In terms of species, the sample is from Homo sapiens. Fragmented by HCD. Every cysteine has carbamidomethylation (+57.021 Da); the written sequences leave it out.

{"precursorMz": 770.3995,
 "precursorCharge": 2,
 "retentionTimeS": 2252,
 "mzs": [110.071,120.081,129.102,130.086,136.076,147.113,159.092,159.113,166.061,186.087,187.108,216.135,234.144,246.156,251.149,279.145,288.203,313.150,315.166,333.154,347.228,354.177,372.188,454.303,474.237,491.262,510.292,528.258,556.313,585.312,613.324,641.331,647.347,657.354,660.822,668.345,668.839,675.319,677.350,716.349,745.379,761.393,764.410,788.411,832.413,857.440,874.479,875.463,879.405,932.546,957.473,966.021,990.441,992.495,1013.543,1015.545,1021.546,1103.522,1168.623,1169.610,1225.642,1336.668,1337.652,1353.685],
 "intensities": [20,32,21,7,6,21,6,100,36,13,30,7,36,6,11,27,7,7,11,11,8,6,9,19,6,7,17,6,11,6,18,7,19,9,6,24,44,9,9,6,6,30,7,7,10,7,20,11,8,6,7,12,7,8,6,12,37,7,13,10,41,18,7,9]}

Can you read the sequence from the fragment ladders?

For the precursor at m/z 770.3995 in charge state 2+, the neutral mass is 1538.784 Da.

With water plus a proton (19.018) as the starting point, the y ladder from the C-terminus reads:
y1 147.113: +128.095 = K
y2 234.144: +87.031 = S
y3 347.228: +113.084 = L/I
y4 510.292: +163.064 = Y
y5 647.347: +137.055 = H
y6 761.393: +114.046 = N
y7 874.479: +113.086 = L/I
y8 1021.546: +147.067 = F
y9 1168.623: +147.077 = F
y10 1225.642: +57.019 = G
y11 1353.685: +128.043 = Q
From: last y ion; to: whole peptide (MH+); difference: 186.11 = a gap (could be S + V, in either order)

b series, reading in from the N-terminus, initial value a proton (1.007):
b2 187.108: +186.101 = a gap (could be S + V, in either order)
b3 315.166: +128.058 = Q
b4 372.188: +57.022 = G

These singly charged ions give only part of the sequence: <gap 186.101>QGFFLNHYLSK. Read L as L or I.

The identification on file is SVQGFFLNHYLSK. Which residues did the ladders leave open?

186.101 Da is SV, whose residues add up to 186.100.
Whole peptide: calculated 1538.788 Da, measured 1538.784.

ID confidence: 99%
Matched peaks: 110.071 -> H immonium, 120.081 -> F immonium, 129.102 -> y1-H2O, 130.086 -> y1-NH3, 136.076 -> Y immonium, 147.113 -> y1, 159.113 -> a2, 186.087 -> QG internal, 187.108 -> b2, 216.135 -> y2-H2O, 234.144 -> y2, 315.166 -> b3, 333.154 -> QGF internal, 347.228 -> y3, 354.177 -> b4-H2O, 372.188 -> b4, 510.292 -> y4, 528.258 -> LNHY internal, 613.324 -> y10(2+), 647.347 -> y5, 668.345 -> y11-H2O(2+), 668.839 -> y11-NH3(2+), 677.350 -> y11(2+), 761.393 -> y6, 874.479 -> y7, 1021.546 -> y8, 1168.623 -> y9, 1225.642 -> y10, 1336.668 -> y11-NH3, 1353.685 -> y11